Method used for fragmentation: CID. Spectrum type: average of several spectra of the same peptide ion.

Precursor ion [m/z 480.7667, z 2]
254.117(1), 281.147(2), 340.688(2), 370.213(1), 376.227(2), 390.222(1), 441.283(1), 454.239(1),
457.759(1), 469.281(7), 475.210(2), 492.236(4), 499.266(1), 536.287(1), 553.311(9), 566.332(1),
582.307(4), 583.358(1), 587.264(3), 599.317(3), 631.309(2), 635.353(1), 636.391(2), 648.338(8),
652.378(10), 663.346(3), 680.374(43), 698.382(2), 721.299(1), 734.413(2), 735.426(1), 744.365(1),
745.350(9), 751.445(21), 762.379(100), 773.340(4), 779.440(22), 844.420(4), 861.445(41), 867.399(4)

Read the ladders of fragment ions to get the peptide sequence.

Neutral mass 959.519 Da (precursor m/z 480.7667, 2+).

For the y series, read from the C-terminus and start from water plus a proton (19.018):
y2 281.147: +262.129 = possibly V + Y (order not shown)
y4 492.236: +211.089 = possibly N + P (order not shown)
y5 648.338: +156.102 = R
y6 762.379: +114.041 = N
y7 861.445: +99.066 = V
What remains between the final y ion and the whole peptide (MH+)? 99.08 = V

Series: b; read from: N-terminus; start: a proton (1.007):
b(n) 469.281: +468.274 = a gap, left open
b(n) 566.332: +97.051 = P
b(n) 680.374: +114.042 = N
b(n) 779.440: +99.066 = V
From the last b ion up to MH+ less water: 163.08 = Y

Result: VVNRPNVY, 959.519 Da (calculated).

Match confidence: 99%
Fragment ions: 281.15: y_2, 340.69: b_6^2+, 370.21: int VNR, 390.22: b_7^2+, 441.28: a_4, 469.28: b_4, 475.21: y_4-17, 492.24: y_4, 566.33: b_5, 631.31: y_5-17, 648.34: y_5, 652.38: a_6, 663.35: b_6-17, 680.37: b_6, 745.35: y_6-17, 751.45: a_7, 762.38: y_6, 779.44: b_7, 844.42: y_7-17, 861.45: y_7